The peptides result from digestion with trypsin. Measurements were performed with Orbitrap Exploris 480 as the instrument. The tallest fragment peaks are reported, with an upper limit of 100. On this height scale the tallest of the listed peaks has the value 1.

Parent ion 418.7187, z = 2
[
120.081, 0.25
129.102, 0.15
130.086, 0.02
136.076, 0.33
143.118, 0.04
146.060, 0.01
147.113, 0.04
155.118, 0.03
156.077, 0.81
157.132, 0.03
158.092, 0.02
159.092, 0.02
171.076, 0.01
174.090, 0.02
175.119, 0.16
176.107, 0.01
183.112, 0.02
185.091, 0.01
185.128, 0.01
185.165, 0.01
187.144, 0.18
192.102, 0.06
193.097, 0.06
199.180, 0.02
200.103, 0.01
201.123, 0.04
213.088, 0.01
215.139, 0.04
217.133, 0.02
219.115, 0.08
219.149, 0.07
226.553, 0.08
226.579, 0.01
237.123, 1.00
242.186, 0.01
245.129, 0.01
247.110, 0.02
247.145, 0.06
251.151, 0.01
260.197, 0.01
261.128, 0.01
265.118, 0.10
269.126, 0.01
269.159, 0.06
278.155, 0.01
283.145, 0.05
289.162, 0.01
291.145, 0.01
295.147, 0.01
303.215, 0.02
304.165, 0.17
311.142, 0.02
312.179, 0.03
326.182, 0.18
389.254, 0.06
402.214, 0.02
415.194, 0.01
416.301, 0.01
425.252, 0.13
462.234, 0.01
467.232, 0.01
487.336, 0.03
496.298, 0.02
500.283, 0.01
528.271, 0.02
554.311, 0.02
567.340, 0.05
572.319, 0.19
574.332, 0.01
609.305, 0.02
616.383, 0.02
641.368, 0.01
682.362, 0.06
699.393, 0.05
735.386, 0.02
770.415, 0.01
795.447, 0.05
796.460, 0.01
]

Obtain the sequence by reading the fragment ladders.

Precursor record: m/z 418.7187 | charge 2+ | neutral mass 835.423 Da.

The y series is read from the C-terminus and starts from water plus a proton (19.018):
y1 156.077: +137.059 = H
y2 269.159: +113.082 = L/I
y3 326.182: +57.023 = G
y4 425.252: +99.070 = V
y5 572.319: +147.067 = F
y6 735.386: +163.067 = Y
From the last y ion up to MH+: 101.04 = T

The matched peptide is TYFVGIH, calculated mass 835.423 Da. The masses do not tell L from I, so that choice is not read from the ladders.

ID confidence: 99%
Fragment annotation: 120.081 immonium F, 136.076 immonium Y, 156.077 y(1), 219.149 int FV-CO, 237.123 a(2), 247.110 b(2)-H2O, 247.145 int FV, 251.151 y(2)-H2O, 265.118 b(2), 269.159 y(2), 304.165 int FVG, 326.182 y(3), 425.252 y(4), 467.232 int YFVG, 572.319 y(5), 735.386 y(6)